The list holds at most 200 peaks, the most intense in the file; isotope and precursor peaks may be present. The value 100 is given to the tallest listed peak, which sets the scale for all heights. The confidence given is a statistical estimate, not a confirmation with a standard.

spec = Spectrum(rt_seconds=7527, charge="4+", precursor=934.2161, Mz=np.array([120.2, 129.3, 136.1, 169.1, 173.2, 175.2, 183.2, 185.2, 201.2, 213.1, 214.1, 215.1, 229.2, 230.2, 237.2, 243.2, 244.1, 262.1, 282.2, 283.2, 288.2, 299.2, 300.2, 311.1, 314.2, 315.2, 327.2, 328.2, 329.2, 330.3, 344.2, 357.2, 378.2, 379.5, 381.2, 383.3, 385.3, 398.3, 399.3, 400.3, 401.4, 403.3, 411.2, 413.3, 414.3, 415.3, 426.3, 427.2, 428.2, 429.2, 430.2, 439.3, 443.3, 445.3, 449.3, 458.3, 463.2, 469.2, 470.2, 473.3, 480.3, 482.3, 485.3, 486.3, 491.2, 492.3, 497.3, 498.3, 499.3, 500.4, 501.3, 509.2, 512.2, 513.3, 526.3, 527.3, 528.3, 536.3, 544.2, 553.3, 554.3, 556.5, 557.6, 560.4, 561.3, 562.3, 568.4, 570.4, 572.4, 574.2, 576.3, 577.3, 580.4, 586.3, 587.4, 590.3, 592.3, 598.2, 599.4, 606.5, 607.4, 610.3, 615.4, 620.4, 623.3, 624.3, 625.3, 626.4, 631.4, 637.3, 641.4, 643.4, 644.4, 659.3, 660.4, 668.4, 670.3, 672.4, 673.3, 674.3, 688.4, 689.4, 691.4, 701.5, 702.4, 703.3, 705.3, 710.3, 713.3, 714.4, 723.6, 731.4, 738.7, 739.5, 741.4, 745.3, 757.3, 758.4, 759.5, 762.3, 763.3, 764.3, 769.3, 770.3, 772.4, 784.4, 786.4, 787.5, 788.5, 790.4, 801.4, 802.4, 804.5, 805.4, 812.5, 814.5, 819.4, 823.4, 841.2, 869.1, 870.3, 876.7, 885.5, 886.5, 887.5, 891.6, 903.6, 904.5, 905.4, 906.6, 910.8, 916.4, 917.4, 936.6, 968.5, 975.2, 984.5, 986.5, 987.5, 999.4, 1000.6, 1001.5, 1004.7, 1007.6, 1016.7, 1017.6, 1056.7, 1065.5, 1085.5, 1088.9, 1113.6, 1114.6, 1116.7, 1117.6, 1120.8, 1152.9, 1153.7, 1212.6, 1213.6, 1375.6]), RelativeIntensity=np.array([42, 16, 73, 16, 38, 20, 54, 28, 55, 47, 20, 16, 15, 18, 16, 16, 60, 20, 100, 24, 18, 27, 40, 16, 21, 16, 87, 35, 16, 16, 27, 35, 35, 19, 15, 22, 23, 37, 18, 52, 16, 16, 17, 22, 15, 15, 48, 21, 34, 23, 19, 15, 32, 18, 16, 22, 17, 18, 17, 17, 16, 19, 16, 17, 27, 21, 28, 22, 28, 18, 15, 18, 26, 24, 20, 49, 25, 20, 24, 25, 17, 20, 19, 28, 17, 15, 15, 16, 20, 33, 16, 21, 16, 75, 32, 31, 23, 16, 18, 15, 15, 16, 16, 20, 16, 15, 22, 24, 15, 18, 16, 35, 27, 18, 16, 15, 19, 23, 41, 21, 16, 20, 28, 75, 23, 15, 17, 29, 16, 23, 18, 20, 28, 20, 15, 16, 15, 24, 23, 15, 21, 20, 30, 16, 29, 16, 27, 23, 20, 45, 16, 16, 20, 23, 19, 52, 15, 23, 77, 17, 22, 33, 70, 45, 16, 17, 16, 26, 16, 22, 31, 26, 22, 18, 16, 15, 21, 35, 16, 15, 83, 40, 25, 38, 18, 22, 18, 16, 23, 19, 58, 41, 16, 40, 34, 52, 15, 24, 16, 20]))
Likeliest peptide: VTVIDDFITPDNVAGYM[Oxidation]DAGFTYVIDAIDSVRPK (98%)
PTMs: oxidation on M17
Precursor error: +3.2 ppm
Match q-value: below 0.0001
Order taken from the database: V1-T2, P10-V13, G15-Y16, M17-D18, A19-Y23, P33-K34
Peak labels: 120.2 imm. F; 136.1 imm. Y; 173.2 a2; 201.2 b2; 244.1 y2; 282.2 b3-H2O; 300.2 b3; 383.3 y3-NH3; 400.3 y3; 401.4 y3 M+1; 413.3 b4; 482.3 y4-NH3; 499.3 y4; 568.4 y5-H2O; 586.3 y5; 587.4 y5 M+1; 625.3 b6-H2O; 643.4 b6; 701.5 y6; 702.4 y6 M+1; 769.3 y21^3; 772.4 b7-H2O; 790.4 b7; 814.5 y7; 876.7 y16^2; 885.5 y8; 886.5 y8 M+1; 903.6 b8; 910.8 y25^3; 986.5 b9-H2O; 987.5 b9-H2O M+1; 1000.6 y9; 1001.5 y9 M+1; 1007.6 y18^2; 1113.6 y10; 1114.6 y10 M+1; 1117.6 y20^2; 1152.9 y21^2; 1212.6 y11; 1213.6 y11 M+1

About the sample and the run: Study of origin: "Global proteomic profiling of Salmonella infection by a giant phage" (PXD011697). Sample conditions: organism: Salmonella enterica serovar Typhimurium; material: cells; medium: M9CA medium with glucose. Cleavage enzyme: trypsin. The experiment used Orbitrap Fusion Lumos as its mass spectrometer. Fragments were measured at unit resolution, so match them within 0.5 m/z.